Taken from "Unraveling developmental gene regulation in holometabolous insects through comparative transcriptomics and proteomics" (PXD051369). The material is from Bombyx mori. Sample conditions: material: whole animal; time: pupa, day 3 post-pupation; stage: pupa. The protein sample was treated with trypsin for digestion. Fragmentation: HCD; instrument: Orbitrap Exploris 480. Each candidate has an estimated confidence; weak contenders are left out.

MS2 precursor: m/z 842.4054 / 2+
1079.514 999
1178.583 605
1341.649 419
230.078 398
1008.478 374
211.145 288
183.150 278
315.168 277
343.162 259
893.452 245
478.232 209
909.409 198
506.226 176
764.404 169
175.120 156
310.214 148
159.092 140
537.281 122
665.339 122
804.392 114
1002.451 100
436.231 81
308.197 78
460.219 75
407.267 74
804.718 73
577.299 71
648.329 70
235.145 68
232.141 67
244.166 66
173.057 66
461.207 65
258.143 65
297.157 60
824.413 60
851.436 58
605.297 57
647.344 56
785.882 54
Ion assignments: b2 = 173.057; y1 = 175.120; b3 = 230.078; y2 = 232.141; a4 = 315.168; b4 = 343.162; y4 = 436.231; a5 = 478.232; b5 = 506.226; y5 = 537.281; a6 = 577.299; b6 = 605.297; y6 = 665.339; y7 = 764.404; y8 = 893.452; b10-17 = 1002.451; y9 = 1008.478; y10 = 1079.514; y11 = 1178.583; y12 = 1341.649
Likeliest peptide: N(deam)GGLYVADEVQTGFGR 98%
Chemical formula: C73H110N20O26
Theoretical neutral mass: 1682.7900 Da
Mass error: +3.7 ppm
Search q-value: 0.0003
Order not shown by the fragments: N1-G2, G13-F14